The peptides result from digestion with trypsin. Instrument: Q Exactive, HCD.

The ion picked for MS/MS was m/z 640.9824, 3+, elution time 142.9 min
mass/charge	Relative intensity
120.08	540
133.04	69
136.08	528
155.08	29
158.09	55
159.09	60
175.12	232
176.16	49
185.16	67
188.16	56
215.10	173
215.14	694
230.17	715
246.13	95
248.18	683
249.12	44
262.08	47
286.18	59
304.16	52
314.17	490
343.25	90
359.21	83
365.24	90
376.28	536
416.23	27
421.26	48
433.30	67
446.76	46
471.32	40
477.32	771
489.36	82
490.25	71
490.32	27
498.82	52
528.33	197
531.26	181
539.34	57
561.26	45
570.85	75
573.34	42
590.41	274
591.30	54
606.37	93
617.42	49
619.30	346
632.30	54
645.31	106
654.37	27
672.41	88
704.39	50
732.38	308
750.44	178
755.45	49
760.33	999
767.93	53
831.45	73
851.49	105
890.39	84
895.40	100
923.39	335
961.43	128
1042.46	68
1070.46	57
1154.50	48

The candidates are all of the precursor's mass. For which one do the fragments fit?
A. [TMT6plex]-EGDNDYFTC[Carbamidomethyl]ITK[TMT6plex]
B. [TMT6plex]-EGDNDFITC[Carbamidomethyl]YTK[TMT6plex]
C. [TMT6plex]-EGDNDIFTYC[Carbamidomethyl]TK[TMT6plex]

Candidate A.

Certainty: confident, 99%
Peak annotations: 376.28 y1, 477.32 y2, 590.41 y3, 750.44 y4, 851.49 y5, 359.21 b1, 416.23 b2, 531.26 b3, 645.31 b4, 760.33 b5, 923.39 b6, 1070.46 b7, 895.40 a6, 1042.46 a7, 215.14 int. IT, 249.12 int. FT, 262.08 int. TC[Carbamidomethyl], 120.08 Imm-F, 133.04 Imm-C(cam), 136.08 Imm-Y, 230.17 whole tag